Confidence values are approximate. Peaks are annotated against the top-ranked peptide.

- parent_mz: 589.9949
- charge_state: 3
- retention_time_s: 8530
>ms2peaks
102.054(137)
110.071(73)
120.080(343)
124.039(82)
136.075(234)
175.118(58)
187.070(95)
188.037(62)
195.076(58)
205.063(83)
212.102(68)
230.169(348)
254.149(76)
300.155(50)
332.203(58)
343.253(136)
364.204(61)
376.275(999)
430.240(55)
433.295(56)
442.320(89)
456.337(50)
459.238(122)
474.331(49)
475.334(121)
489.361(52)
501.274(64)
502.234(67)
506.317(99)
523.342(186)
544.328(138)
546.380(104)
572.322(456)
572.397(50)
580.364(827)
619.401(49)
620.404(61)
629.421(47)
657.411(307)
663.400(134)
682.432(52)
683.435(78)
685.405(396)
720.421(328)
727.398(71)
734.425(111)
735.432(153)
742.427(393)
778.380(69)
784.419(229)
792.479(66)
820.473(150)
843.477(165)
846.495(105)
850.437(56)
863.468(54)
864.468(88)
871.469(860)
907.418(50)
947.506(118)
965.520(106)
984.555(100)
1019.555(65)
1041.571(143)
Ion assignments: y1 = 376.275, y2 = 523.342, y3 = 580.364, y4 = 727.398, y4++ = 364.204, y5 = 784.419, b2 = 459.238, b3 = 572.322, b4 = 685.405, b5 = 742.427, b6 = 871.469, b7 = 984.555, b8 = 1041.571, y2-NH3 = 506.317, y4-CH4SO = 663.400, y4-CH4SO++ = 332.203, y5-CH4SO = 720.421, a3 = 544.328, a4 = 657.411, a6 = 843.477, internal GE = 187.070, internal GM[Oxidation] = 205.063, internal LGE = 300.155, Imm-E = 102.054, Imm-F = 120.080, whole tag = 230.169
Proposed peptide: [TMT6plex]-DNLLGELGM[Oxidation]GFK[TMT6plex] (confident, 99%)
PTMs: a TMT 6/10/11-plex tag on the N-terminus, oxidation on M9 and a TMT 6/10/11-plex tag on K12
Error: -0.8 ppm
Share of listed intensity explained: 70%
Species: Felis catus
Observed mass: 1766.963 Da
Residues whose order the peaks leave open: D1-N2

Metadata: The sample material stems from Felis catus. The sample: material: kidney cortex. The protease used was trypsin. Spectra were acquired on Orbitrap Fusion Lumos.